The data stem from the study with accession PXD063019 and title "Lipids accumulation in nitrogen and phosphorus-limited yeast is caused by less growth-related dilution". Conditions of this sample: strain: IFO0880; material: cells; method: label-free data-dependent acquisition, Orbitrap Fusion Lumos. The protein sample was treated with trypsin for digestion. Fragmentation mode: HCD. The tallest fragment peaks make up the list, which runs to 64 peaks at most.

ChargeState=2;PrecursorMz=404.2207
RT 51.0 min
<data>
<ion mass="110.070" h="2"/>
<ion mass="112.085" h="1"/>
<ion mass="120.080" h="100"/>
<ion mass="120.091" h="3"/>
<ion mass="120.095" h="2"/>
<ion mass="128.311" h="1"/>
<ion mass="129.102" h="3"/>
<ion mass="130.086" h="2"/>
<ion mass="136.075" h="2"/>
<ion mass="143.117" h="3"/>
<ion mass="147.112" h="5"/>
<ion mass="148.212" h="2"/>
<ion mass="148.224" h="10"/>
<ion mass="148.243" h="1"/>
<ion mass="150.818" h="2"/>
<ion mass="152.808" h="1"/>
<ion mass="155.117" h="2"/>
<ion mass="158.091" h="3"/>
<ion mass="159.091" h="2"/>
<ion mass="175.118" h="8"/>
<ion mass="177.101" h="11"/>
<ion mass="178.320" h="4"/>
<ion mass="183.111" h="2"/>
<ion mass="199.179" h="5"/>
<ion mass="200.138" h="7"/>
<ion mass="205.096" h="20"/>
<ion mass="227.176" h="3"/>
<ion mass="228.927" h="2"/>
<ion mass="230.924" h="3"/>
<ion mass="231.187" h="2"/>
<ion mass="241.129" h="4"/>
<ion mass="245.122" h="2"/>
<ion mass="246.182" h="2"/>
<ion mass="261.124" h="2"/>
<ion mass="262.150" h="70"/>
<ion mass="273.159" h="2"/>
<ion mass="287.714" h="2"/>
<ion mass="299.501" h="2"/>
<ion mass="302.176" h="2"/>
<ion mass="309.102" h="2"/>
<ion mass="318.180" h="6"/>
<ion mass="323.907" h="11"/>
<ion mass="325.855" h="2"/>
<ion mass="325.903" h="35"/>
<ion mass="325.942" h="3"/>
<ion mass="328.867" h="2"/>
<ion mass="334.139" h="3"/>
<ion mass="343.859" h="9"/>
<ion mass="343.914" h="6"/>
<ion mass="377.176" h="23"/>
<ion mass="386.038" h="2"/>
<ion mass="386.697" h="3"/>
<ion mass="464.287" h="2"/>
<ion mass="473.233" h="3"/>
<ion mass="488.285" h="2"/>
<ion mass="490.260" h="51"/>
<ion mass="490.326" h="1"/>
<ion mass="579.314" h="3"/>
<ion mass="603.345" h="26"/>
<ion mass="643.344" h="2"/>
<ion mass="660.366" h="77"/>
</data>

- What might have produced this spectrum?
  - FGILDSR | 0.99

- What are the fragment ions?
  - 112.09: imm(R-NH3)
- 120.08: imm(F)
- 158.09: y1-NH3
- 175.12: y1
- 177.10: a2
- 199.18: internal-IL-CO
- 205.10: b2
- 227.18: internal-IL
- 245.12: y2-NH3
- 262.15: y2
- 302.18: y5 2+
- 318.18: b3
- 377.18: y3
- 473.23: y4-NH3
- 490.26: y4
- 603.35: y5
- 643.34: y6-NH3
- 660.37: y6

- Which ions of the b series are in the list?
  b2 and b3.

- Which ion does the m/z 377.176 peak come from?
  The ion y3 gives the peak at m/z 377.176; it corresponds to the last 3 residues (DSR), charge 1+.

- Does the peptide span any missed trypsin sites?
  It has none.

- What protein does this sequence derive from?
  RNA methyltransferase (FGENESH: predicted gene_10.210, A0A0K3CLD8, Rhodotorula toruloides), residues 14 to 20; it is shared, with other genes numbering 1.